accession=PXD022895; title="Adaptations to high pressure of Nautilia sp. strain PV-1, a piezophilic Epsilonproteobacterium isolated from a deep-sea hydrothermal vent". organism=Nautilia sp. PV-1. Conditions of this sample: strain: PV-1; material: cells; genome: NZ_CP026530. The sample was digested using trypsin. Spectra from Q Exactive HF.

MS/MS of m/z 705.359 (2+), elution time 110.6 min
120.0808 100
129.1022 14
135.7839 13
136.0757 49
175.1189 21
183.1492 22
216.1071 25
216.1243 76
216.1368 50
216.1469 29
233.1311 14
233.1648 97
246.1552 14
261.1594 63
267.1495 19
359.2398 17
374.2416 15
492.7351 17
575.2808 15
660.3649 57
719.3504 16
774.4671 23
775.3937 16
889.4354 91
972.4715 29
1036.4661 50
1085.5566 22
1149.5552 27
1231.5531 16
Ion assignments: 120.0808 [Imm-F]; 175.1189 [y1]; 233.1648 [a2]; 246.1552 [y2]; 261.1594 [b2]; 359.2398 [y3]; 374.2416 [b3]; 575.2808 [y10^2]; 660.3649 [y6]; 775.3937 [y7]; 889.4354 [y8]; 972.4715 [y9-CH4SO]; 1036.4661 [y9]; 1085.5566 [y10-CH4SO]; 1149.5552 [y10]
Putative peptide: IFLM[+15.9949]NDSVDLAR, probability 99%
Modifications: oxidation on M4; Elemental formula: C61H100N16O20S; Cleavages seen: 8 of 11; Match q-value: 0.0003; Protein match: Uncharacterized protein (NAMH_1288, B9L5P3)